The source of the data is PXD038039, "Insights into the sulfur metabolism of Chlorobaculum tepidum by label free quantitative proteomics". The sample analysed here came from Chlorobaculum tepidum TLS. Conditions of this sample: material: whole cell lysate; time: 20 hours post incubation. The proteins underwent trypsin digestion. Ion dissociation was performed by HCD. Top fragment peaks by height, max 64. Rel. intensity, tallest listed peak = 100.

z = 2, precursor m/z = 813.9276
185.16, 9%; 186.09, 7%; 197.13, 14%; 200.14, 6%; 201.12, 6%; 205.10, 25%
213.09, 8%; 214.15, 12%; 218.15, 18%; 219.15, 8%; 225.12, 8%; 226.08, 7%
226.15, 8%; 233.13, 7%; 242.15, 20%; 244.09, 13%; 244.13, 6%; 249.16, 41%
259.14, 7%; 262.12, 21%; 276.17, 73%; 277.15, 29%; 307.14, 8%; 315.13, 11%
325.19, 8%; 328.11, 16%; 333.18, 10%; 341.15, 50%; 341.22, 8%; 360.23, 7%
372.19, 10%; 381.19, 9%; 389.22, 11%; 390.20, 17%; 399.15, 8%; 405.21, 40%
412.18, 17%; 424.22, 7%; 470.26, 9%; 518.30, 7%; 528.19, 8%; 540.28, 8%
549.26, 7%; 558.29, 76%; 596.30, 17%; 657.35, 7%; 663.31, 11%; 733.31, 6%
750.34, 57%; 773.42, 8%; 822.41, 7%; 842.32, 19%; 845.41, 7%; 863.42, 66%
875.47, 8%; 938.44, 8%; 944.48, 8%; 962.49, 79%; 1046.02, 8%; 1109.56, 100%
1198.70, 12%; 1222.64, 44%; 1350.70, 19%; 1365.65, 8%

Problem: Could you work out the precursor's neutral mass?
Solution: The neutral mass is 1625.841 Da, from (m/z − 1.00728) × 2.

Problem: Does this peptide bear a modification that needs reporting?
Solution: No reportable modification.

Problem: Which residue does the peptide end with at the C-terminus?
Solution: The residue is arginine (R).

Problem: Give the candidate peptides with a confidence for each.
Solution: YLQLFVISNGTDTR
Chance of being right: 99%

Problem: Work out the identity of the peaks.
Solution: 201.12 internal IS | 214.15 internal LQ-CO | 242.15 internal LQ | 249.16 a2 | 259.14 b2-H2O | 276.17 y2 | 277.15 b2 | 360.23 internal LFV | 389.22 internal QLF | 405.21 b3 | 518.30 b4 | 549.26 y5 | 663.31 y6 | 733.31 y7-NH3 | 750.34 y7 | 845.41 y8-H2O | 863.42 y8 | 944.48 y9-H2O | 962.49 y9 | 1109.56 y10 | 1222.64 y11 | 1350.70 y12

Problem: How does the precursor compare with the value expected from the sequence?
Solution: Referenced to the computed m/z of 813.9279, the error is -0.4 ppm.

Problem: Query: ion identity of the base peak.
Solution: The peak at m/z 1109.56 is y10: the last 10 residues (FVISNGTDTR), charge 1+.

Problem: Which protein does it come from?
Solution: Type I restriction enzyme endonuclease subunit (hsdR, Q8KBB1), residues 233 to 246.